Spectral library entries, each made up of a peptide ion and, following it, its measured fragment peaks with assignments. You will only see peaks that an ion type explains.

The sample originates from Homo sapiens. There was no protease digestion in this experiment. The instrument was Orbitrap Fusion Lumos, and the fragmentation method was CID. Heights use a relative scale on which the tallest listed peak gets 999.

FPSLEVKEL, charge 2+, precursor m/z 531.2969
<peaks>
457.76 (rel. 999) y8++
817.47 (rel. 585) y7
488.30 (rel. 282) y4
801.45 (rel. 275) b7
617.35 (rel. 263) y5
245.13 (rel. 213) b2
456.75 (rel. 180) b8-H2O++
673.36 (rel. 180) b6
465.75 (rel. 165) b8++
799.46 (rel. 155) y7-H2O
243.13 (rel. 151) y2-H2O
914.52 (rel. 133) y8
217.13 (rel. 118) a2
574.28 (rel. 102) b5
730.44 (rel. 101) y6
389.24 (rel. 90) y3
400.23 (rel. 79) y7-H2O++
599.34 (rel. 75) y5-H2O
</peaks>
Match confidence: 99%